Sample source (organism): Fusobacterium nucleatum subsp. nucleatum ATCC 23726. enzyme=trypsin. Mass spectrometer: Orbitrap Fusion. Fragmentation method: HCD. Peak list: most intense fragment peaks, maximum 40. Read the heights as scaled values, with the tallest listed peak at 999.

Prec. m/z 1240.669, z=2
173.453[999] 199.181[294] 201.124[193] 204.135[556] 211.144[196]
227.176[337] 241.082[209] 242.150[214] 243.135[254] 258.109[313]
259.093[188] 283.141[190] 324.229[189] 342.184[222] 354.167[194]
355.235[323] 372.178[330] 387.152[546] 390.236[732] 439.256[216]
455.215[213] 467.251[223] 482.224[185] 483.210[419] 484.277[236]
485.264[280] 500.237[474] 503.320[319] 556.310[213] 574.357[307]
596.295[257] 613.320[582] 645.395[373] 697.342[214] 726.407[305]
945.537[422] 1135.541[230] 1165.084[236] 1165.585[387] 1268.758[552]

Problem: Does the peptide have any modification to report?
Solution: Negative.

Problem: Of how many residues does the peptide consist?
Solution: It contains 23 residues.

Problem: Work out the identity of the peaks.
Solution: 204.135: y(2), 390.236: y(4), 503.320: y(5), 574.357: y(6), 645.395: y(7), 945.537: y(10), 1268.758: y(13), 227.176: b(2), 355.235: b(3), 484.277: b(4), 613.320: b(5), 726.407: b(6), 467.251: b(4)-NH3, 596.295: b(5)-NH3, 199.181: a(2), 201.124: int. IS, 211.144: int. PL, 241.082: int. EE-H2O, 242.150: int. LQ, 243.135: int. EI, 258.109: int. QE, 259.093: int. EE, 324.229: int. PLI, 354.167: int. EEI-H2O, 372.178: int. EEI, 387.152: int. QEE, 439.256: int. DPLI, 455.215: int. EDPL, 485.264: int. EEIL, 500.237: int. LQEE

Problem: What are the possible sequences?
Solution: LLQEEILEEDPLISNVAAISVGK
Posterior probability: 90%

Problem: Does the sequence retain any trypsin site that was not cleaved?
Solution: None.

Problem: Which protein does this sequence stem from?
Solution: Multifunctional fusion protein (rph, D5RCS6), residues 145 to 167.